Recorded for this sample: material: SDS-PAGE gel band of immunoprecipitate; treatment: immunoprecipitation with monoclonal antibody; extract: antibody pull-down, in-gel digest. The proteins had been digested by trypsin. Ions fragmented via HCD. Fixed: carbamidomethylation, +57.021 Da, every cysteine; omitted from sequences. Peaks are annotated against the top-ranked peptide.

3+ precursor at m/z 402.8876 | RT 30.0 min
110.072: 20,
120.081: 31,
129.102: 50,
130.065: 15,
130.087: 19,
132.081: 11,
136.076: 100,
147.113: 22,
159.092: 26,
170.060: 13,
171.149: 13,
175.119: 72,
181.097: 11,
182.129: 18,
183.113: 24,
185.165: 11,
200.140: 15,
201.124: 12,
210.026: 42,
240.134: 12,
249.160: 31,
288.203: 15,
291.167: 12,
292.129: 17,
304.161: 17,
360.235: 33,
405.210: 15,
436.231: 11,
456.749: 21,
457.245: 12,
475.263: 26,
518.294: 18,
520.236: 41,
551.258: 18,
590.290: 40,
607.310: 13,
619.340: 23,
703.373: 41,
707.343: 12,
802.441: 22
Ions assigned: 175.119 -> y1 | 360.235 -> y3 | 475.263 -> y4 | 590.290 -> y5 | 703.373 -> y6 | 802.441 -> y7 | 405.210 -> b3 | 456.749 -> y8-H2O(2+) | 249.160 -> a2 | 292.129 -> internal YQ | 136.076 -> imm(Y)
Shortlist:
  LYQVLDDGKR (confidence 99%)
Theoretical neutral mass: 1205.6404 Da
Precursor error: +0.4 ppm
Backbone bonds with an ion: 6 of 9
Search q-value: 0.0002
Observed mass: 1205.641 Da
Order not shown by the fragments: L1-Q3, G8-K9